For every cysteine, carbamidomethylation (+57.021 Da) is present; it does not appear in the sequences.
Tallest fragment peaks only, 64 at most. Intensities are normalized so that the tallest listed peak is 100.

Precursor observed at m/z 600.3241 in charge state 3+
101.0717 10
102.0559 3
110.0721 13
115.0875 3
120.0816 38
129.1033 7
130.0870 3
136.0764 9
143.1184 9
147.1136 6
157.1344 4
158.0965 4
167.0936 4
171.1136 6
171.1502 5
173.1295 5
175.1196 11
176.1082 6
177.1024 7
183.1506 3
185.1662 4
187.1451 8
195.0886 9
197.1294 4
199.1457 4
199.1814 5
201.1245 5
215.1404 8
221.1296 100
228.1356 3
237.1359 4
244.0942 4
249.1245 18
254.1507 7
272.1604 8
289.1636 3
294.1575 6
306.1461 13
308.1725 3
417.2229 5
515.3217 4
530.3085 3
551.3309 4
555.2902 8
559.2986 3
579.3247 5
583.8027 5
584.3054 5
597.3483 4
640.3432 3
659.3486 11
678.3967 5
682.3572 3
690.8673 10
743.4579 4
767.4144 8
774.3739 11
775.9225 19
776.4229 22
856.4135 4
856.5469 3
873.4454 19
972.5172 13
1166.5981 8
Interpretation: TFGLTLGHVVDEIQRN - near certain, 99%
Mods: none; Elemental formula: C79H127N23O25; Backbone bonds with an ion: 13 of 15; Protein match: Peroxisomal bifunctional enzyme (EHHADH, Q08426); Location: 71-86; Precursor neutral mass: 1797.950 Da; Residues whose order the peaks leave open: T1-F2, R15-N16
Labelled peaks: 101.0717 (imm. Q) | 102.0559 (imm. E) | 110.0721 (imm. H) | 120.0816 (imm. F) | 143.1184 (int. GL-CO) | 167.0936 (int. GH-CO) | 171.1136 (int. GL) | 171.1502 (int. VV-CO) | 187.1451 (int. LT-CO) | 195.0886 (int. GH) | 197.1294 (int. LT-H2O) | 199.1457 (int. VV) | 215.1404 (int. LT) | 221.1296 (a2) | 237.1359 (int. HV) | 249.1245 (b2) | 254.1507 (int. GLT-H2O) | 272.1604 (int. GLT) | 289.1636 (y2) | 294.1575 (int. GHV) | 306.1461 (b3) | 308.1725 (int. LGH) | 417.2229 (y3) | 530.3085 (y4) | 555.2902 (y9^2) | 583.8027 (y10^2) | 584.3054 (y10^2 M+1) | 640.3432 (y11^2) | 659.3486 (y5) | 682.3572 (y12-NH3^2) | 690.8673 (y12^2) | 767.4144 (y14-NH3^2) | 774.3739 (y6) | 775.9225 (y14^2) | 776.4229 (y14^2 M+1) | 856.4135 (y7-NH3) | 873.4454 (y7) | 972.5172 (y8) | 1166.5981 (y10)

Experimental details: Sample: Homo sapiens. Fragmentation type: HCD.